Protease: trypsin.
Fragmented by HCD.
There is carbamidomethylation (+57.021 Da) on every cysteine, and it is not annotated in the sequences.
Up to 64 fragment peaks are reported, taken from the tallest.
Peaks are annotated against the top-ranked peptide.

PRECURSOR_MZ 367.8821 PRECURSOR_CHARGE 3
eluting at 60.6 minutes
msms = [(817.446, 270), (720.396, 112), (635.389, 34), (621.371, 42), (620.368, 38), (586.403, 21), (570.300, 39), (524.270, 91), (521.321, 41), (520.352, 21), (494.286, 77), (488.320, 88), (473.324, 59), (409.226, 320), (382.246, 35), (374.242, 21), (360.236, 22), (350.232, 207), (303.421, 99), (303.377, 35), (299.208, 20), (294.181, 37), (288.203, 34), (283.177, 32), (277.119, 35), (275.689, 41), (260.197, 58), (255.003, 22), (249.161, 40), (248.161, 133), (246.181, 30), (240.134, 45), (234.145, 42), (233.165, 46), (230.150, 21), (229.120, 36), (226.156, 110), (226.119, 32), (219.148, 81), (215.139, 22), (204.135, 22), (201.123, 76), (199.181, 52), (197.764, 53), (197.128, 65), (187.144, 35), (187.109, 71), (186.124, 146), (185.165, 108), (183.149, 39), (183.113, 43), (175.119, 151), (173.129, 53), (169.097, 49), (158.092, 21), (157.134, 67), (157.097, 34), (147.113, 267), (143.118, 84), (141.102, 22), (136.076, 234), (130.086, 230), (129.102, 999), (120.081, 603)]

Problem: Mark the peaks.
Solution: 120.081 is imm(F), 129.102 is a2, 130.086 is y1-NH3, 147.113 is y1, 157.097 is b2, 183.113 is b4-NH3++, 186.124 is int GK, 197.128 is int PV, 226.156 is int KP, 230.150 is y2-H2O, 248.161 is y2, 277.119 is int FE, 283.177 is int GKP, 294.181 is int PPV, 382.246 is b4, 409.226 is y7++, 524.270 is y4, 720.396 is y6, 817.446 is y7

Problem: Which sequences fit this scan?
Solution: VGKPPVFETK (confidence 0.99)

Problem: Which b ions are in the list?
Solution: b2 and b4.